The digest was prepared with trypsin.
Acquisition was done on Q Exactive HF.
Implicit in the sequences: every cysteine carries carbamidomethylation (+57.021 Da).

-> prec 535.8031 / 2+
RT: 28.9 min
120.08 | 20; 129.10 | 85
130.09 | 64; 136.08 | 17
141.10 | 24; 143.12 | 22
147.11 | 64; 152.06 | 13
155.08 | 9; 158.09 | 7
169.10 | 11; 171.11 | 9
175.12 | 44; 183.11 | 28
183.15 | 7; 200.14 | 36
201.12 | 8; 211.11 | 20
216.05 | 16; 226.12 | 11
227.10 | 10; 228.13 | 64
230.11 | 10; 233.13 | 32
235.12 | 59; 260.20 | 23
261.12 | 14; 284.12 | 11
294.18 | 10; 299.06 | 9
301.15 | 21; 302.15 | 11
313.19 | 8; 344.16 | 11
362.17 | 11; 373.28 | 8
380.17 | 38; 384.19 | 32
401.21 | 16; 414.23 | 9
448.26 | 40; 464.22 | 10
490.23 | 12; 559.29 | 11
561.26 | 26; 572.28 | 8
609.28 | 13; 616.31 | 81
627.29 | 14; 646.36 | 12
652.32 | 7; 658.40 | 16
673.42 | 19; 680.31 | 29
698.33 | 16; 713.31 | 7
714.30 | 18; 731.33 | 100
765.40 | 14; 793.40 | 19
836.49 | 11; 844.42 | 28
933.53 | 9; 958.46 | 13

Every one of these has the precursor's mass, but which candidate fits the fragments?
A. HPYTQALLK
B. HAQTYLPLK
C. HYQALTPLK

The answer is A. Counting the matched b and y ions gives 9 for A, 3 for B and 3 for C.

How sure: secure
Explained peaks: 147.11 y(1); 260.20 y(2); 373.28 y(3); 673.42 y(6); 836.49 y(7); 933.53 y(8); 235.12 b(2); 627.29 b(5); 698.33 b(6); 129.10 y(1)-H2O; 130.09 y(1)-NH3; 380.17 b(3)-H2O; 609.28 b(5)-H2O; 680.31 b(6)-H2O; 793.40 b(7)-H2O; 301.15 TQA internal; 313.19 QAL internal; 344.16 PYT-H2O internal; 362.17 PYT internal; 414.23 TQAL internal; 464.22 YTQA internal; 490.23 PYTQ internal; 561.26 PYTQA internal; 136.08 imm Y